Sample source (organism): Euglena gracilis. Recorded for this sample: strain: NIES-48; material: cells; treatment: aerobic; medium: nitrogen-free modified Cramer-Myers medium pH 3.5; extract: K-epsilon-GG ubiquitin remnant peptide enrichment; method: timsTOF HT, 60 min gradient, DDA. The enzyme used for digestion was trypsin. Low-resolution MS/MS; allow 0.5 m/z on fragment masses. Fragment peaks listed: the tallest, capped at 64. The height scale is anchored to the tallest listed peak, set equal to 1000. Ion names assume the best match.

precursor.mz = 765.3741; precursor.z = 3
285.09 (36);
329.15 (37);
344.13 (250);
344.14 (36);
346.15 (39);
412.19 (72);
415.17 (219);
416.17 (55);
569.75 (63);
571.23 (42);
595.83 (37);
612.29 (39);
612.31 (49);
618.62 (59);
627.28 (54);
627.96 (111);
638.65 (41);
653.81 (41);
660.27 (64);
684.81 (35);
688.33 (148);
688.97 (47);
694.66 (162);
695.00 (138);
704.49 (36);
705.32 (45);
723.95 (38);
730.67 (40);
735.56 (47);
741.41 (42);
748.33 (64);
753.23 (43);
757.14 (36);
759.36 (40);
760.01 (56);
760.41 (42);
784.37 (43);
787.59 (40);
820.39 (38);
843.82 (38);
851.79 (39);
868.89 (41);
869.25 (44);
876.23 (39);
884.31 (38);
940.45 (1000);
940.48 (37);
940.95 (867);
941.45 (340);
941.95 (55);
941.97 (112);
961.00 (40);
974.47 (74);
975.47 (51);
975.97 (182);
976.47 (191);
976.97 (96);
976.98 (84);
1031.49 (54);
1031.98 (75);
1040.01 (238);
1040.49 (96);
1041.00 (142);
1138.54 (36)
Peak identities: 688.33 (y6) | 974.47 (y9 +SQA) | 784.37 (y14++) | 940.45 (y18++) | 976.47 (y19++ +A) | 1040.01 (y20++ +Q) | 344.13 (b3 +SQQ) | 415.17 (b4 +A) | 416.17 (b4 isotope) | 975.47 (y9 isotope)
Interpretation: SQQAPGSAVSLMYSQAGVHYGR
Estimated confidence: highly likely
Chemical formula: C98H152N30O32S | Theoretical neutral mass: 2293.0910 Da | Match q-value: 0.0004 | Source protein: Photoactivated adenylate cyclase subunit beta-like protein FB (pacB, P84741) | Protein positions: 285-306